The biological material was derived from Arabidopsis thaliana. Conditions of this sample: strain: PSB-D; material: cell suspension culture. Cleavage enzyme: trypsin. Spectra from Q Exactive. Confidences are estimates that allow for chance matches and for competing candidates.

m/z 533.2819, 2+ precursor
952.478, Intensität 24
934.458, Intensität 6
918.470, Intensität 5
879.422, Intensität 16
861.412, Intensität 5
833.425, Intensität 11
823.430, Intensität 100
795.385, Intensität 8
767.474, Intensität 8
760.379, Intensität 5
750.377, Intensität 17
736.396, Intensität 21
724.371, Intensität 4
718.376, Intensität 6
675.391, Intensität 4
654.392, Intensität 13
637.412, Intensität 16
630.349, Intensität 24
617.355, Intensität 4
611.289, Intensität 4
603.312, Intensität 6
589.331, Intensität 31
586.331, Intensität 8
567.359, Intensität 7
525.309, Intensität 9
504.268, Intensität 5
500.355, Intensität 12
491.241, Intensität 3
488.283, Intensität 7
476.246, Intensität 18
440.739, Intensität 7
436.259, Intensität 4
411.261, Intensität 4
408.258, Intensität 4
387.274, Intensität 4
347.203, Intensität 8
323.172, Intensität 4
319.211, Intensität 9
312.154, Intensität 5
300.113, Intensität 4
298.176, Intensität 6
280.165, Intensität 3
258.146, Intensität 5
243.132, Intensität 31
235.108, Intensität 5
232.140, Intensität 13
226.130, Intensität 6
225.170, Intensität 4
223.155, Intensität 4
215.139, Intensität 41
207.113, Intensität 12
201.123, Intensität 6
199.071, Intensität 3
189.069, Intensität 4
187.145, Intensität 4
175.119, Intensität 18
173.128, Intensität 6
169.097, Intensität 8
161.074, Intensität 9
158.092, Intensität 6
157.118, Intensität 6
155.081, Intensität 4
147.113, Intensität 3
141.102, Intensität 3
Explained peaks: y1-NH3 (158.09) | y1 (175.12) | SF-CO internal (207.11) | a2 (215.14) | SF internal (235.11) | b2 (243.13) | b3-H2O (312.15) | y3 (347.20) | y4 (476.25) | y5 (589.33) | y6 (736.40) | y7 (823.43) | y8-H2O (934.46) | y8 (952.48)
First choice: LESFLETAR, very high
Mods: none
Theoretical neutral mass: 1064.5502 Da
Error: -0.9 ppm
Explained intensity: 49%
Bonds covered: 7 of 8
Observed mass: 1064.549 Da